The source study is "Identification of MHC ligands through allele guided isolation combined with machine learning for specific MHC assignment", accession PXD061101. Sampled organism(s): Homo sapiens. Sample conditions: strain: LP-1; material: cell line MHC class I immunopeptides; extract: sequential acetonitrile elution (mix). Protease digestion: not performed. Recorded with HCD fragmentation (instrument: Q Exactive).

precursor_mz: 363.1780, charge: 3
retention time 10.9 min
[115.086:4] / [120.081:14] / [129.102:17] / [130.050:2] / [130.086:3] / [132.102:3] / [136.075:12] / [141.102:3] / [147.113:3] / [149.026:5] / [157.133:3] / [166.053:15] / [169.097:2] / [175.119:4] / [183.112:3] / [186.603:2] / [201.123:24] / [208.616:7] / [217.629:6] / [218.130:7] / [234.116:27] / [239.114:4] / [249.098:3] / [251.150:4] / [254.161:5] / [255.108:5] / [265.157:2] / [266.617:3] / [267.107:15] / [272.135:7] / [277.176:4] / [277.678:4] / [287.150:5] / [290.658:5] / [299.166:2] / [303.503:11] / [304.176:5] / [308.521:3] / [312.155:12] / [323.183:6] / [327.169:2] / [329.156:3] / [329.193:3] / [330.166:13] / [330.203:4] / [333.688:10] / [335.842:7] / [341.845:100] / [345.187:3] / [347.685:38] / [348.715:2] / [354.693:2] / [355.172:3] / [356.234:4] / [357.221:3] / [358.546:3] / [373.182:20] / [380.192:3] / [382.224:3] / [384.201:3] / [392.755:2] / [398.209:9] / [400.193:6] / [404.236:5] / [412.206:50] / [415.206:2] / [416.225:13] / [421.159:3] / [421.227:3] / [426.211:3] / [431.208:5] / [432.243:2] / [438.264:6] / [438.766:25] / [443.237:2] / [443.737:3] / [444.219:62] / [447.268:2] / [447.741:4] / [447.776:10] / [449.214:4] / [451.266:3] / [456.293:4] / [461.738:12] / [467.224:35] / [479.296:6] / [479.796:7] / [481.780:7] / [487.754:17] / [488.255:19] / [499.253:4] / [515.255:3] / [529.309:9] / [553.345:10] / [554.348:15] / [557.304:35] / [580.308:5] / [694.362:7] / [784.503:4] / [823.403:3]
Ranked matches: {"DRTAIHEVM(+15.99)": "99%"}
Modified residues: oxidation on M9; Monoisotopic mass: 1086.5128 Da; Mass error: -0.6 ppm; Matched intensity: 50%; Backbone bonds with an ion: 7 of 8; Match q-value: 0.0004; Measured neutral mass: 1086.512 Da
Peak identities:
341.845: precursor-CH4SO+++
444.219: b4
412.206: b7++
347.685: b6++
467.224: y4-CH4SO
557.304: b5
201.123: y2-CH4SO
373.182: b3
166.053: y1
330.166: y3-CH4SO
416.225: a4
461.738: b8++
529.309: a5
272.135: b2
694.362: b6
255.108: b2-NH3
580.308: y5-CH4SO
329.193: internal RTA
355.172: b3-H2O
380.192: internal IHE
823.403: b7
426.211: b4-H2O
345.187: a3